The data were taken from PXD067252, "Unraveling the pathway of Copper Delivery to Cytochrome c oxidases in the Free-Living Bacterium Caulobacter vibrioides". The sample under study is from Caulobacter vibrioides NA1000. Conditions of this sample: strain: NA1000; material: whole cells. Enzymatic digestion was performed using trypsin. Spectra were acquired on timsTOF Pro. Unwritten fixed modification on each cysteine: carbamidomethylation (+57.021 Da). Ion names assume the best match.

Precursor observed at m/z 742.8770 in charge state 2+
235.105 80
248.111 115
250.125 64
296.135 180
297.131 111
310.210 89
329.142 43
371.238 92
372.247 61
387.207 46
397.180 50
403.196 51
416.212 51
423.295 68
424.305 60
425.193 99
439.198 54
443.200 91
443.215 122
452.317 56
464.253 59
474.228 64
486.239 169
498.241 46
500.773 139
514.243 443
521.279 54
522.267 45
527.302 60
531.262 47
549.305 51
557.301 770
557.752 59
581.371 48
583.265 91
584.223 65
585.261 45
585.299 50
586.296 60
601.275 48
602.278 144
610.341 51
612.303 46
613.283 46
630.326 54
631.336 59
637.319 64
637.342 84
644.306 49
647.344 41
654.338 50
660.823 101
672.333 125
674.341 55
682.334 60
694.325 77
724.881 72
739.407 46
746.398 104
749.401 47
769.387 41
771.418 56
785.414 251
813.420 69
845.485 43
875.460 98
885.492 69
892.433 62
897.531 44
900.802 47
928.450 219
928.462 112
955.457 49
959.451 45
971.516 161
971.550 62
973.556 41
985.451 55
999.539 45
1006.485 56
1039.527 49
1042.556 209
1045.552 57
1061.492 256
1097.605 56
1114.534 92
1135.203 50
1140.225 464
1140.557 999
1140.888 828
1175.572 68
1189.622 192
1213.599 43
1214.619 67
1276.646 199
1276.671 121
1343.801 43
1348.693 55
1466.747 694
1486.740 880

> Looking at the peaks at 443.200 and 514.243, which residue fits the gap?
A gap of 71.043 fits alanine (A), residue mass 71.037.

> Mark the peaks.
y5 = 557.301; b5 = 514.243; y7 = 785.414; b9 = 928.450; y10 = 1042.556; y12 = 1276.646; y11 = 1189.622; b3 = 296.135; y9 = 971.516; y6 = 672.333; b4-H2O = 425.193; y3 = 371.238; b11 = 1114.534; b4 = 443.200; b6-H2O = 583.265; b8 = 813.420; b7-H2O = 682.334; b11++ = 557.752; y13++ = 674.341; y12-NH3++ = 630.326; b6 = 601.275; b12 = 1213.599

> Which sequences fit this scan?
HASFASVLDGEVPR (0.99)

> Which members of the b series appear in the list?
b3, b4, b5, b6, b8, b9, b11 and b12.

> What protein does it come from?
histidine kinase (CCNA_03436, A0A0H3CBK8), residues 225 to 238.